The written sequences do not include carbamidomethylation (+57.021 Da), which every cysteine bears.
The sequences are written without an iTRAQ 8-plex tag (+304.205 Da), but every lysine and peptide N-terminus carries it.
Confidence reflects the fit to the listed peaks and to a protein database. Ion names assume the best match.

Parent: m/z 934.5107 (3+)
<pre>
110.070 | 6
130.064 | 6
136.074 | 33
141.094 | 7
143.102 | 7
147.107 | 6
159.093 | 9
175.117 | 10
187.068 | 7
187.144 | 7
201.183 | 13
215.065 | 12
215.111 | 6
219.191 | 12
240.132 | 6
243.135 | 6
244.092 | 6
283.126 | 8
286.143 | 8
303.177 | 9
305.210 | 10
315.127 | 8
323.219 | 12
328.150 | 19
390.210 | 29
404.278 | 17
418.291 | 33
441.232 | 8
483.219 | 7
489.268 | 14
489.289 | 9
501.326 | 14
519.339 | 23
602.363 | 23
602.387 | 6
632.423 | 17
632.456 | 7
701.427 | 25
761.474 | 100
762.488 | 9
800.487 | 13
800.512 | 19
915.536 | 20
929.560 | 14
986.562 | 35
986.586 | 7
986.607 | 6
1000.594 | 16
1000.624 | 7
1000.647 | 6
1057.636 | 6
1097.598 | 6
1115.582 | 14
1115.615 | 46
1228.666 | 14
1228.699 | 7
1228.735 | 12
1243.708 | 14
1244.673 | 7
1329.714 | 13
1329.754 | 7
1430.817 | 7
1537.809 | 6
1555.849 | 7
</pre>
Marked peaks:
175.117,y1 +R
303.177,y3 +AG
390.210,y4 +S
602.363,y6 +LV
701.427,y7 +V
800.487,y8 +V
915.536,y9 +D
986.562,y10 +A
1115.615,y11 +E
1228.699,y12 +L
1329.754,y13 +T
418.291,b1 +L
519.339,b2 +T
632.423,b3 +L
761.474,b4 +E
929.560,b6 +PA
1000.594,b7 +A
1057.636,b8 +G
1243.708,b10 +GE
215.111,y2-NH3
1097.598,y11-H2O
501.326,b2-H2O
1555.849,b13-H2O
240.132,internal-PAA
243.135,internal-LE
244.092,internal-GGE
315.127,internal-GEQ
441.232,internal-TLEP
483.219,internal-PAAGGE
305.210,tag ion
Sequence: LTLEPAAGGEQTTLEADVVLVSAGR
Confidence in the match: near certain, 99%
Mods: only the fixed ones
Elemental formula: C114[13C]7H205N32[15N]O42
Monoisotopic mass: 2800.5125 Da
Precursor mass error: -0.8 ppm
Share of listed intensity explained: 60%
Bonds covered: 19 of 24
Observed mass: 2800.510 Da

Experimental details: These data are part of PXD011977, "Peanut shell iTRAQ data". The sample derives from Arachis hypogaea. Sample details: run type: fraction series; material: shell; extract: high-pH reversed-phase peptide fraction; itraq channels: mixed treatment conditions. Digestion protease: trypsin. Spectrometer: TripleTOF 5600.